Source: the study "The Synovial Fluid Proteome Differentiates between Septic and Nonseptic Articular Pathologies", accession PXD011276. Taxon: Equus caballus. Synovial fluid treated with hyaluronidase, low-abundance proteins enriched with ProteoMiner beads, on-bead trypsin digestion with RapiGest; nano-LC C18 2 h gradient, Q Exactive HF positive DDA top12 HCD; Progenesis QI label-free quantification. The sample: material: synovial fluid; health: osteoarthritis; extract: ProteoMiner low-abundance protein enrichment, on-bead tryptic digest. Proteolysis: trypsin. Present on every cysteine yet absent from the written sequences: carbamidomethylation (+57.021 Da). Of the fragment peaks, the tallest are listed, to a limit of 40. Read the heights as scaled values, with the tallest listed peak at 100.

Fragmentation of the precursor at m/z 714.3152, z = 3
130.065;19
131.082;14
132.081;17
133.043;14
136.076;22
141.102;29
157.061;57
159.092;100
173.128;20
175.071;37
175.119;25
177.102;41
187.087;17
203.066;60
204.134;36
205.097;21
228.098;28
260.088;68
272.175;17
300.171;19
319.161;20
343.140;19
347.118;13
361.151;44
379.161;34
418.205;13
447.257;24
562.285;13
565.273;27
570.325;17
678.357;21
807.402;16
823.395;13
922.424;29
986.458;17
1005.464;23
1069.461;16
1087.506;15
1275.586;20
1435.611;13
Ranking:
* SDGFLWCSTTYNFDKDGK: 99%
Mods: only the fixed ones
Monoisotopic mass: 2139.9208 Da
Precursor mass error: +1.4 ppm
Explained intensity: 62%
Bond coverage: 11 of 17
Order not shown by the fragments: S1-D2, F4-W6, S8-T9, N12-F13, G17-K18
Peak annotations:
mz,ion
159.092,immonium W
260.088,b3
203.066,b2
361.151,int. TYN-H2O
177.102,int. GF-CO
175.071,a2
204.134,y2
379.161,int. TYN
447.257,y4
136.076,immonium Y
205.097,int. GF
1275.586,y11
319.161,y3
300.171,int. LW
272.175,int. LW-CO
986.458,y8
1087.506,y9
133.043,immonium C(cam)
823.395,y7
1435.611,y12
347.118,int. WC
562.285,y5
Likely also present: ASSIM[Oxidation]DELFQDR [z=2] - y1 175.119, y3 418.205, y4 565.273, y5 678.357, y6 807.402, y7 922.424, y8 1069.461